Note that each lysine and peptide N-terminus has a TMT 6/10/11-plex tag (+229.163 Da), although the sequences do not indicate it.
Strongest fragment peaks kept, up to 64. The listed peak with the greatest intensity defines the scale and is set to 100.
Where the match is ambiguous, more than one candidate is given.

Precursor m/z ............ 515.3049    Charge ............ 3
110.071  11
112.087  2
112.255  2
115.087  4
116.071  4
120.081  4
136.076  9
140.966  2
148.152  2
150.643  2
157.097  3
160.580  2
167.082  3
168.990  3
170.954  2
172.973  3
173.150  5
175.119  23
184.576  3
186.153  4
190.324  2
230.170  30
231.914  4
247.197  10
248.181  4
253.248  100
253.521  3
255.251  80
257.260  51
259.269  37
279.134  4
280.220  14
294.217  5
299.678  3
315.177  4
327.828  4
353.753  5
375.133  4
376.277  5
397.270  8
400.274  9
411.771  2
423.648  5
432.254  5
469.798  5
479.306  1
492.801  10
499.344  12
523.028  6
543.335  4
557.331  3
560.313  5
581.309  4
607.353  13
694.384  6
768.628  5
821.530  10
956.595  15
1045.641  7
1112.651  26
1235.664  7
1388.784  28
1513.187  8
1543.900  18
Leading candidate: KFSYQTGVR, 0.99
Molecular formula: C65[13C]8H116N16[15N]2O18; Organism: Pisum sativum; Order taken from the database: F2-S3, G7-V8
Assigned peaks:
mz,ion
175.12,y(1)
432.25,y(4)
560.31,y(5)
294.22,b(1)^2+
821.53,b(3)
492.80,b(4)^2+
1112.65,b(5)
607.35,b(6)^2+
1543.90,precursor
112.09,Imm-R-NH3
120.08,Imm-F
136.08,Imm-Y
230.17,tag ion

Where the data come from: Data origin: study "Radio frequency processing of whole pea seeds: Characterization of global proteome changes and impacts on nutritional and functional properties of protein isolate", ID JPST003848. Organism(s): Lathyrus oleraceus subsp. oleraceus. Recorded for this sample: material: seed protein isolate. Protein cleavage by trypsin. Source instrument: Q Exactive.